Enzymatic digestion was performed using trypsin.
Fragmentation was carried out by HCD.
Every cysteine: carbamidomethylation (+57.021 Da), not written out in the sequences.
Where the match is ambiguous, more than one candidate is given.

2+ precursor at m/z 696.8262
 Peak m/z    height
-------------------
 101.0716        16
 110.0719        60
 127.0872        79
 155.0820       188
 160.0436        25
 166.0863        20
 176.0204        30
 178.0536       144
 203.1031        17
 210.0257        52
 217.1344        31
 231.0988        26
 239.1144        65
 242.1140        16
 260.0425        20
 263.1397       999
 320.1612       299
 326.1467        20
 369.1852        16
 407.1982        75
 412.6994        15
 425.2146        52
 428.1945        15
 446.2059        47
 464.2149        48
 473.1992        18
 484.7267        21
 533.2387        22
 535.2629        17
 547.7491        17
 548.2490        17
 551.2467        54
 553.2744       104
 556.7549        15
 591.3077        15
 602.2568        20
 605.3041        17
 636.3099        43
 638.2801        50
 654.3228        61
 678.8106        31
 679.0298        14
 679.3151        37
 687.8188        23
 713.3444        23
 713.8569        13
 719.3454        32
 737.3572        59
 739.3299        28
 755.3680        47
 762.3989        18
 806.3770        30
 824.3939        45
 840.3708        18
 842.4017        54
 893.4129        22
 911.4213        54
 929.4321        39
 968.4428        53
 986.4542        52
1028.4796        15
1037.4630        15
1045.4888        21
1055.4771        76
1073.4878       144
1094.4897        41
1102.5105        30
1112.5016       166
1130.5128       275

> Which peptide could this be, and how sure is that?
HTSVQTTSSGSGPF
Est. probability: 99%

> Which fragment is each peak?
263.1397: y2; 320.1612: y3; 1130.5128: b12; 155.0820: int. GP; 1112.5016: b12-H2O; 1073.4878: b11; 553.2744: b5; 127.0872: int. GP-CO; 1055.4771: b11-H2O; 239.1144: b2; 654.3228: b6; 110.0719: immonium H; 737.3572: b7-H2O; 911.4213: b9-H2O; 842.4017: b8; 551.2467: y6; 968.4428: y10; 986.4542: b10; 425.2146: b4; 638.2801: y7; 464.2149: y5; 446.2059: y5-H2O; 755.3680: b7; 824.3939: b8-H2O; 636.3099: b6-H2O; 929.4321: b9; 1102.5105: a12; 739.3299: y8; 687.8188: prec-H2O++; 533.2387: y6-H2O; 484.7267: b10-H2O++; 1045.4888: a11; 326.1467: b3; 166.0863: y1; 840.3708: y9; 203.1031: int. TT; 535.2629: b5-H2O; 242.1140: int. SGP; 369.1852: b7-H2O++; 101.0716: immonium Q; 556.7549: b12-H2O++; 412.6994: b8-H2O++

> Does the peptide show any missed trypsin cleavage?
Count: 0.

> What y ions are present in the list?
y1, y2, y3, y5, y6, y7, y8, y9 and y10.

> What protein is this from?
Fibronectin (FN1, P02751), residues 273 to 286.